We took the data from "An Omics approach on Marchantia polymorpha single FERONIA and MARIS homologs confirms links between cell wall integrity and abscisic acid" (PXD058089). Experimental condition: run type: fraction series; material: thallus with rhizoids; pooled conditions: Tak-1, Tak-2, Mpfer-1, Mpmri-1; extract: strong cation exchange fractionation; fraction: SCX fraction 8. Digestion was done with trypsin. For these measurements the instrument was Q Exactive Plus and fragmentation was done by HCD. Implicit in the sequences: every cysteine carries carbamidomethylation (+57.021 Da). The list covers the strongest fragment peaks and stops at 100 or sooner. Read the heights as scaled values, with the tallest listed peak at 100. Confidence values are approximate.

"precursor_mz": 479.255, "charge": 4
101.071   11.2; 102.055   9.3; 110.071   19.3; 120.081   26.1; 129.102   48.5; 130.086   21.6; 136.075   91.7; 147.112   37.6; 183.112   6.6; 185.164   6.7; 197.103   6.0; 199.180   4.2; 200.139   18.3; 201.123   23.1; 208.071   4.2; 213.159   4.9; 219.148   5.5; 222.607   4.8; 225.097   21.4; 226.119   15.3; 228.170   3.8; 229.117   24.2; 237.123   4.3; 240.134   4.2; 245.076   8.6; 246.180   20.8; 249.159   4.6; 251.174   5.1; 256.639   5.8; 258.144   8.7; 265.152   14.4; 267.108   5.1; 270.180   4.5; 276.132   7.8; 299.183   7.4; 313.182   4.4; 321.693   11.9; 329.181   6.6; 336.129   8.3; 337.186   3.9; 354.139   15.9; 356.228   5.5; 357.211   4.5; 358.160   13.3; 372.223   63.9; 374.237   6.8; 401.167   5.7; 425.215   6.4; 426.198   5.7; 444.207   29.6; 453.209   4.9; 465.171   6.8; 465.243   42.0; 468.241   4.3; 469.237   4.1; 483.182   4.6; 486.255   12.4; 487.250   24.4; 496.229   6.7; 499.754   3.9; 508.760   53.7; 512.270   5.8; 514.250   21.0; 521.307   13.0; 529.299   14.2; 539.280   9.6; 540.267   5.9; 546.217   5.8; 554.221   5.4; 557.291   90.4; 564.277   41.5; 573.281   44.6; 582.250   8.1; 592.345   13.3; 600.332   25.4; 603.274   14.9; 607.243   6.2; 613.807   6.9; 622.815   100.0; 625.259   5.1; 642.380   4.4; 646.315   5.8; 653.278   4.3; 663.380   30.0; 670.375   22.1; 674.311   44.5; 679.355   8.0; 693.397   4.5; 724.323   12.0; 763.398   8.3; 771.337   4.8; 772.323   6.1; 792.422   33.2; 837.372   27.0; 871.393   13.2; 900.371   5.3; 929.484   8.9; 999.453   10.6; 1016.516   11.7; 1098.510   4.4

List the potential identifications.
- AKEDLIVESHEAAFQVK - secure

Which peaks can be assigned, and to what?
{"imm Q": 101.071, "imm E": 102.055, "imm H": 110.071, "imm F": 120.081, "y1-H2O": 129.102, "y1-NH3": 130.086, "y1": 147.112, "b2-NH3": 183.112, "internal IV-CO": 185.164, "internal SH-CO": 197.103, "b2": 200.139, "internal DL-CO": 201.123, "internal IV": 213.159, "b4++": 222.607, "internal SH": 225.097, "y2-H2O": 228.170, "internal DL": 229.117, "internal KE-H2O": 240.134, "internal ED": 245.076, "y2": 246.180, "internal KE": 258.144, "internal HE": 267.108, "internal FQ": 276.132, "b3": 329.181, "internal ESH-H2O": 336.129, "internal ESH": 354.139, "y3-H2O": 356.228, "y3-NH3": 357.211, "internal EDL": 358.160, "y3": 374.237, "b4-H2O": 426.198, "b4": 444.207, "internal VESH": 453.209, "y8++": 465.243, "internal ESHE": 483.182, "internal KEDL": 486.255, "y9-H2O++": 499.754, "y9++": 508.760, "y4": 521.307, "a5": 529.299, "b5-H2O": 539.280, "b5-NH3": 540.267, "b5": 557.291, "y10-H2O++": 564.277, "y10++": 573.281, "y5": 592.345, "y11-H2O++": 613.807, "y11++": 622.815, "a6": 642.380, "y6": 663.380, "b6": 670.375, "y12++": 679.355, "y7": 792.422, "y8": 929.484, "y9": 1016.516}
Apparently also in the isolation window: KPDFDAYIDPQK/3 at m/z 479.57, with y3 372.223, y4 487.250, y5 600.332, b5 603.274, b6 674.311, y6 763.398, b7 837.372